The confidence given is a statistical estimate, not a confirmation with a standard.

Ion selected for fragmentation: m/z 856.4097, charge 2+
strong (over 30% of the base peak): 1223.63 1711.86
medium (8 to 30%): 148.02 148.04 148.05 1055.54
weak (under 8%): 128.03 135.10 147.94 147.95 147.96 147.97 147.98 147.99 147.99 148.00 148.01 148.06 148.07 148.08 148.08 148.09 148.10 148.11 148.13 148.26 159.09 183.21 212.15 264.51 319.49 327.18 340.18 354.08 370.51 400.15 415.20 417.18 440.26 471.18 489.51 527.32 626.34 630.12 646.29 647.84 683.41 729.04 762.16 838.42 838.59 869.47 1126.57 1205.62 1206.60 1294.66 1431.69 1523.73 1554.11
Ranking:
- SADGSAPAGEGEGVTLQR[Label:13C(6)15N(4)] - 90%
Modified residues: a heavy SILAC label on R18
Chemical formula: C62[13C]6H112N18[15N]4O29
Calculated mass: 1710.8048 Da
Error: +0.0 ppm
Share of listed intensity explained: 26%
Backbone bonds with an ion: 7 of 17
Protein match: Large neutral amino acids transporter small subunit 1 (SLC7A5, Q01650)
Protein's organism: Homo sapiens
Residues the ladder does not order: S1-S5, G9-E10, G11-E12, G13-V14, T15-R18
Assigned peaks: b5-H2O at 400.15 | b6-H2O at 471.18 | y4 at 527.32 | y13^2+ at 647.84 | y6 at 683.41 | y8 at 869.47 | y10 at 1055.54 | y11 at 1126.57 | y12-H2O at 1205.62 | y12-NH3 at 1206.60 | y12 at 1223.63 | y13 at 1294.66

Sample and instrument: Material from Homo sapiens was analysed. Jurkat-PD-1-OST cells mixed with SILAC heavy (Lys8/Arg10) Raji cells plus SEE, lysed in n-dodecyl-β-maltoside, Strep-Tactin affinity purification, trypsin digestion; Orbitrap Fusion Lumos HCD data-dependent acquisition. Sample conditions: strain: Jurkat T cells with heavy-labelled Raji B cells; material: PD-1-OST affinity-purified complexes from cell lysate; extract: Strep-Tactin affinity purification. The proteins were cleaved with trypsin. Instrument | Orbitrap Fusion Lumos. The software merged each recognised isotope cluster into one peak at charge 1.